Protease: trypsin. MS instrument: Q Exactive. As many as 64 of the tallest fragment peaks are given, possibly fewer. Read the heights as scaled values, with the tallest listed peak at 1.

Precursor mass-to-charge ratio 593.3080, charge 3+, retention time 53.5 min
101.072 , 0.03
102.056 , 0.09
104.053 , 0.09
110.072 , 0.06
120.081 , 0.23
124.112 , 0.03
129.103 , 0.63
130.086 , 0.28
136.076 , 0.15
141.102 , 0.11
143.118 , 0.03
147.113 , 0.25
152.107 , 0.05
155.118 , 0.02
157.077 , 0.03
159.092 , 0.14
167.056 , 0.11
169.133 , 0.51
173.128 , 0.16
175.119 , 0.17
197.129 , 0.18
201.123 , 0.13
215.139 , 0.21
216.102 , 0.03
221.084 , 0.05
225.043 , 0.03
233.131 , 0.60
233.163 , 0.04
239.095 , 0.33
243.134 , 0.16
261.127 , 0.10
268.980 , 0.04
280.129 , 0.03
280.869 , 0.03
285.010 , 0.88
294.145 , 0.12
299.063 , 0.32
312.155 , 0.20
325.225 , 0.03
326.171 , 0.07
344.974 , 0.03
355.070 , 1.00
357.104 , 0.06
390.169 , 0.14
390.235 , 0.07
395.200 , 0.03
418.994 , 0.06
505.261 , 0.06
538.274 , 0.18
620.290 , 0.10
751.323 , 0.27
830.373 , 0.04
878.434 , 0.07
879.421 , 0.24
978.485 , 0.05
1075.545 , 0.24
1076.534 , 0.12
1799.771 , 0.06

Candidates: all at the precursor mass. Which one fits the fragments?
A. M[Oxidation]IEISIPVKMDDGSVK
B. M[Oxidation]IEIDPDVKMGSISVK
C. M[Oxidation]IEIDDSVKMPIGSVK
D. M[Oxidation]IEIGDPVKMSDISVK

A.

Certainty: 99%
Matched peaks:
147.113: y1
390.235: y4
505.261: y5
620.290: y6
751.323: y7
879.421: y8
978.485: y9
1075.545: y10
538.274: y10++
261.127: b2
390.169: b3
129.103: y1-H2O
130.086: y1-NH3
197.129: b2-CH4SO
326.171: b3-CH4SO
233.131: a2
325.225: PVK internal
102.056: immonium E
104.053: immonium M